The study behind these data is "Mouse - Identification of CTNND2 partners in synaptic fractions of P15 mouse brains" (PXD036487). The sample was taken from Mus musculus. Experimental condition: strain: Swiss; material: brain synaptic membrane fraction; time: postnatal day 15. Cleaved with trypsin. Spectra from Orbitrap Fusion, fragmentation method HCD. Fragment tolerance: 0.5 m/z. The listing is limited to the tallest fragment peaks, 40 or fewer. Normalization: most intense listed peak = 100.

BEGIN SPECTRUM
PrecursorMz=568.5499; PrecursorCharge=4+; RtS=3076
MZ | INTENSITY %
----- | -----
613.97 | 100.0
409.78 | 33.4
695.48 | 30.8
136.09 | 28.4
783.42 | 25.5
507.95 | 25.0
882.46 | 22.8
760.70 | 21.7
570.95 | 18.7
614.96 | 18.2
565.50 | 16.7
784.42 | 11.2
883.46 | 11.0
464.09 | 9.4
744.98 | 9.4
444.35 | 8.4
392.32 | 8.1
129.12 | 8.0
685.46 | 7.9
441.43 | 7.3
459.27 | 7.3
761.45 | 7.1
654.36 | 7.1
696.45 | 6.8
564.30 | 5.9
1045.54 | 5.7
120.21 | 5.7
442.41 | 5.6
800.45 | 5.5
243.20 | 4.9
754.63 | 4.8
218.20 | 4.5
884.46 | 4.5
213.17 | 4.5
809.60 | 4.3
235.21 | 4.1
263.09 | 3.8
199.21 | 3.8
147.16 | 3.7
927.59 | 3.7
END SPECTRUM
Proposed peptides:
- LRAALEEVYPDLTPEENRR	firm
Calculated mass: 2270.1655 Da | Share of listed intensity explained: 69% | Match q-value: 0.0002 | Taxon: Mus musculus | Measured neutral mass: 2270.170 Da | Order taken from the database: L1-L5, L12-T13, P14-R19
Fragment matches: 800.45: y6; 507.95: y8++; 565.50: y9++; 613.97: y10++; 409.78: y10+++; 695.48: y11++; 464.09: y11+++; 744.98: y12++; 809.60: y13++; 263.09: b5++; 654.36: b6; 783.42: b7; 392.32: b7++; 882.46: b8; 1045.54: b9; 564.30: precursor-H2O++++; 136.09: imm Y; 784.42: b7 isotope; 883.46: b8 isotope